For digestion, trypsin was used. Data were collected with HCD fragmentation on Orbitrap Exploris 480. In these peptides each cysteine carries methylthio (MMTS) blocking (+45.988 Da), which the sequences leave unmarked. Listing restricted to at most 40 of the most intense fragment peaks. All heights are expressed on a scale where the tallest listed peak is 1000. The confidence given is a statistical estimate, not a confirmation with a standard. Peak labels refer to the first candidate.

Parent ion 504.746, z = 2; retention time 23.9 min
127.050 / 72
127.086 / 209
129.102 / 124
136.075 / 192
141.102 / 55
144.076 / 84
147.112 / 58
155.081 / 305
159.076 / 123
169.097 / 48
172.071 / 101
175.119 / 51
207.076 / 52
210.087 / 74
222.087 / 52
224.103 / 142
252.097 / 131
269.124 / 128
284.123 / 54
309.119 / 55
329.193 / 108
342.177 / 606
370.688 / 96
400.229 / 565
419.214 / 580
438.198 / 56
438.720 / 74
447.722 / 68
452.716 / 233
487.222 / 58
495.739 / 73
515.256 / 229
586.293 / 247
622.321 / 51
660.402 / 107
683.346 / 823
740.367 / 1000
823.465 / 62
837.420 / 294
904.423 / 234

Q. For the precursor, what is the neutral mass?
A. Multiplying (m/z − 1.00728) by 2 gives a neutral mass of 1007.477 Da.

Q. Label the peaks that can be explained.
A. 127.086 (int GP-CO) | 141.102 (int PA-CO) | 144.076 (a2) | 155.081 (int GP) | 169.097 (int PA) | 172.071 (b2) | 175.119 (y1) | 252.097 (b3-NH3) | 269.124 (b3) | 284.123 (int PAD) | 309.119 (b4-NH3) | 329.193 (y3) | 342.177 (y7^2) | 370.688 (y8^2) | 400.229 (y4) | 419.214 (y9^2) | 438.198 (int PGPAD) | 438.720 (y10-H2O^2) | 447.722 (y10^2) | 495.739 (precursor-H2O^2) | 515.256 (y5) | 586.293 (y6) | 683.346 (y7) | 740.367 (y8) | 837.420 (y9)

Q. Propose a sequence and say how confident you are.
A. NGPGPADAGPR
Match probability: 99%
Other candidates: none

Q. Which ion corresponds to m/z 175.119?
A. m/z 175.119 is identified as y1, representing the last residue (R), charge 1+.

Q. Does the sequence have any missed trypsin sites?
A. Missed sites: 0.

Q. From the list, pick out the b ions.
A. b2 and b3.